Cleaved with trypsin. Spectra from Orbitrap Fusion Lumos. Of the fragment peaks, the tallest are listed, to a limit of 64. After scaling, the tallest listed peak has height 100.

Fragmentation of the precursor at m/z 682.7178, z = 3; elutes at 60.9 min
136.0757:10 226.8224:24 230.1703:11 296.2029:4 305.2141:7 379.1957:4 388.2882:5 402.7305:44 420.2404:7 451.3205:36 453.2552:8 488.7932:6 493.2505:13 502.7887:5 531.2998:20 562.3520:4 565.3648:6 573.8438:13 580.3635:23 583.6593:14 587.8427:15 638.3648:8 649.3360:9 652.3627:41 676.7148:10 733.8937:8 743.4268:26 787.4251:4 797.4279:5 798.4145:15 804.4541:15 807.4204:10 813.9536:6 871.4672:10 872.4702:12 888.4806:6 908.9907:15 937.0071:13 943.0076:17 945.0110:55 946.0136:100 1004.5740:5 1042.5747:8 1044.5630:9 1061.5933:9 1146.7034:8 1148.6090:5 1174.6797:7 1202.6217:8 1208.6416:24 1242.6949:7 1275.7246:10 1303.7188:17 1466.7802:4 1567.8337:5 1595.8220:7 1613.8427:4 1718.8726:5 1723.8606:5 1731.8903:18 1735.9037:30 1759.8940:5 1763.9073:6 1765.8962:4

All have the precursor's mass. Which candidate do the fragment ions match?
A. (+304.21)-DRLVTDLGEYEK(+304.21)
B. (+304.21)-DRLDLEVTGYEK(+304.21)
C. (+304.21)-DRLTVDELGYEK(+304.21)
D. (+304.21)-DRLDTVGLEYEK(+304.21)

Answer: D
For the b and y ions, the match counts are 17 for A, 14 for B, 14 for C and 23 for D.

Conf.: 99%
Peak assignments: Y immonium at 136.0757; intact tag at 305.2141; b(4)++ at 402.7305; b(1) at 420.2404; y(1) at 451.3205; b(5)++ at 453.2552; b(6)++ at 502.7887; b(7)++ at 531.2998; y(2)-H2O at 562.3520; y(2) at 580.3635; b(8)++ at 587.8427; b(9)++ at 652.3627; prec-H2O+++ at 676.7148; b(10)++ at 733.8937; y(3) at 743.4268; b(4)-NH3 at 787.4251; b(11)++ at 798.4145; b(4) at 804.4541; y(11)++ at 813.9536; y(4) at 872.4702; b(5)-NH3 at 888.4806; b(6) at 1004.5740; y(6) at 1042.5747; b(7)-NH3 at 1044.5630; b(7) at 1061.5933; b(8) at 1174.6797; y(8) at 1242.6949; a(9) at 1275.7246; b(9) at 1303.7188; b(10) at 1466.7802; a(11) at 1567.8337; b(11) at 1595.8220